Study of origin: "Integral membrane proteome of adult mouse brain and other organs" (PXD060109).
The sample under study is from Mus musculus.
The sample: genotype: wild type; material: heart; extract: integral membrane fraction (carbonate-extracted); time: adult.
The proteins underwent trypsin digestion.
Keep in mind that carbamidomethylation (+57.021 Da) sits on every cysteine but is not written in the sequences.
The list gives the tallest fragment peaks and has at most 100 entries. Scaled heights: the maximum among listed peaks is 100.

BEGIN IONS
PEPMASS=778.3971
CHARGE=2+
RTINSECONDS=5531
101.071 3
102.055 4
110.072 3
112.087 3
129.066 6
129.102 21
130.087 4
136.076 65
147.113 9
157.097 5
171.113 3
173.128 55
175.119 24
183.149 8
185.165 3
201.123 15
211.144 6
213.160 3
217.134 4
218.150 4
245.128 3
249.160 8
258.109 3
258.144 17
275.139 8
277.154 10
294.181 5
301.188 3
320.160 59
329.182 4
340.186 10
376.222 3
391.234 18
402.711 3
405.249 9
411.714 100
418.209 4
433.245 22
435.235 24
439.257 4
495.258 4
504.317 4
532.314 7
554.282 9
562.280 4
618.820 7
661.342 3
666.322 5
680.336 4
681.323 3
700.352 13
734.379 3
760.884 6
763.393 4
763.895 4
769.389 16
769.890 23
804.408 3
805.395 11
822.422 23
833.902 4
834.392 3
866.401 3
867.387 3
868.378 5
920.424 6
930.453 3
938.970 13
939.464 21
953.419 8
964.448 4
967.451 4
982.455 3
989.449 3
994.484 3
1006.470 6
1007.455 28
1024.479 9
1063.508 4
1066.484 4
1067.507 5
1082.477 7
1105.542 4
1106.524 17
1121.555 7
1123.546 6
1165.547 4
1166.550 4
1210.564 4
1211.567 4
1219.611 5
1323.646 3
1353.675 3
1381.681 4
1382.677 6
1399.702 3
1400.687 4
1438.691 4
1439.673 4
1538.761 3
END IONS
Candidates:
1) GVYLVSDGSSRPYR 99%
Precursor error: +0.4 ppm; Explained intensity: 61%; Backbone bonds with an ion: 7 of 13; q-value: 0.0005; Organism: Mus musculus; Cleavage: one end was not made by the enzyme
Peak identities: 112.087 -> immonium R-NH3 | 129.102 -> a2 | 136.076 -> immonium Y | 157.097 -> b2 | 175.119 -> y1 | 185.165 -> internal-LV-CO | 213.160 -> internal-LV | 249.160 -> internal-YL-CO | 277.154 -> internal-YL | 320.160 -> b3 | 376.222 -> internal-VYL | 402.711 -> y7-H2O++ | 405.249 -> a4 | 411.714 -> y7++ | 418.209 -> y3-NH3 | 433.245 -> b4 | 435.235 -> y3 | 504.317 -> a5 | 532.314 -> b5 | 562.280 -> y10++ | 618.820 -> y11++ | 661.342 -> y5-NH3 | 700.352 -> y12++ | 734.379 -> b7 | 769.389 -> parent-H2O++ | 769.890 -> parent-NH3++ | 804.408 -> y7-H2O | 805.395 -> y7-NH3 | 822.422 -> y7 | 920.424 -> y8-NH3 | 1006.470 -> y9-H2O | 1007.455 -> y9-NH3 | 1024.479 -> y9 | 1105.542 -> y10-H2O | 1106.524 -> y10-NH3 | 1121.555 -> b11 | 1123.546 -> y10 | 1219.611 -> y11-NH3 | 1353.675 -> a13 | 1381.681 -> b13 | 1382.677 -> y12-NH3 | 1399.702 -> y12